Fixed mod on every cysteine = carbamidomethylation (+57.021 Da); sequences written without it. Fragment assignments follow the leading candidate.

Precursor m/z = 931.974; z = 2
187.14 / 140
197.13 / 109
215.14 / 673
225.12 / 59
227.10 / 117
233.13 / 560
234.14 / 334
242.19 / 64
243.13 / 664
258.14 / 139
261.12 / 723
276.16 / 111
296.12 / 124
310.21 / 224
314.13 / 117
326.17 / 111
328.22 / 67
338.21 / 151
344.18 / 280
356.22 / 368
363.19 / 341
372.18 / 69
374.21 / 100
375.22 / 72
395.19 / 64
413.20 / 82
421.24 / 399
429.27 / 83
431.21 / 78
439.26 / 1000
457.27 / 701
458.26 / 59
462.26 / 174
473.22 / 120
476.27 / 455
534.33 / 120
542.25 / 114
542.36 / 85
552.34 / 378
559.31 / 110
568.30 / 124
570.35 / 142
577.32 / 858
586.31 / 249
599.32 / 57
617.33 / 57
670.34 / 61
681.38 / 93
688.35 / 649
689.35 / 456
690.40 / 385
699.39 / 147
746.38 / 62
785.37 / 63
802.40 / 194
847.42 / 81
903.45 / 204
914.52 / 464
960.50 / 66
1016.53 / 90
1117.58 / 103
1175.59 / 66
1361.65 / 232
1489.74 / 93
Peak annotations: {"276.16": "y2+", "375.22": "y3+", "462.26": "y4+", "688.35": "y6+", "802.40": "y7+", "903.45": "y8+", "1016.53": "y9+", "1117.58": "y10+", "1361.65": "y12+", "1489.74": "y13+", "261.12": "b2+", "374.21": "b3+", "617.33": "b5+", "746.38": "b6+", "847.42": "b7+", "960.50": "b8+", "1175.59": "b10+", "258.14": "y2-H2O+", "670.34": "y6-H2O+", "785.37": "y7-NH3+", "599.32": "b5-H2O+", "233.13": "a2+", "296.12": "internal PES-H2O", "314.13": "internal PES", "326.17": "internal ETI-H2O", "344.18": "internal ETI", "413.20": "internal PESV", "542.25": "internal PESVE"}
Proposed sequence: PYIKDETITNPESVEK
How sure: high
Share of listed intensity explained: 32% | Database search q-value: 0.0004

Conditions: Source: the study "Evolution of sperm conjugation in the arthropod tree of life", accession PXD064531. Conditions of this sample: organism: Cuerna striata; material: spermatostyles (pooled from several males); extract: SDS-PAGE gel slice, in-gel tryptic digest; fraction: gel slice 2. Digestion protease: trypsin. Instrument for these spectra: Orbitrap Fusion Lumos.